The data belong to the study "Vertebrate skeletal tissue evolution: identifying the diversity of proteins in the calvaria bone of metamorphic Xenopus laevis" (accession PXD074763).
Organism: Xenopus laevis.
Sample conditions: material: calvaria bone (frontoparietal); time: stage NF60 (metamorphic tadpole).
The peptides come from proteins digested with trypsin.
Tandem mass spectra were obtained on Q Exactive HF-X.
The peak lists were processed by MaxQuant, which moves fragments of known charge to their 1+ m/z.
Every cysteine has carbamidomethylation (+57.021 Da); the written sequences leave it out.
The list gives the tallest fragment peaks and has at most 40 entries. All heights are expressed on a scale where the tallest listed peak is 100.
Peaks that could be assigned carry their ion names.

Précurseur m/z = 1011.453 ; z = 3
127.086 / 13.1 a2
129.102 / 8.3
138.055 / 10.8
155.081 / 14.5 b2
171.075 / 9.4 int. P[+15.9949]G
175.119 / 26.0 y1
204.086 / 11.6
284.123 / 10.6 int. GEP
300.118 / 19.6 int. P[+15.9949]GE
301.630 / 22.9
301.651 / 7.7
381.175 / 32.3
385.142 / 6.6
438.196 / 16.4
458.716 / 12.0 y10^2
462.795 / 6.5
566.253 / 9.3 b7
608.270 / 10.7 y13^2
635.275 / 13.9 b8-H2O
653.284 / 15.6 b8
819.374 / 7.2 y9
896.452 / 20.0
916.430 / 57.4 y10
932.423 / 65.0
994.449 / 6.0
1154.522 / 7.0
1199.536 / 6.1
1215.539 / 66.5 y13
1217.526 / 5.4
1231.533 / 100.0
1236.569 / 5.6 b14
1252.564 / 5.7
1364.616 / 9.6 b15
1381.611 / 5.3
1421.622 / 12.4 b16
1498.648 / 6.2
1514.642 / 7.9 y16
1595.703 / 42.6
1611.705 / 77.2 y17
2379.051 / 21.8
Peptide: GPP[+15.9949]GPSGSPGPQGFQGPP[+15.9949]GEP[+15.9949]GEPGSSGAMGPR
Probability: 0.35
Not ruled out: another sequence or form (0.65)
Observed mass: 3031.337 Da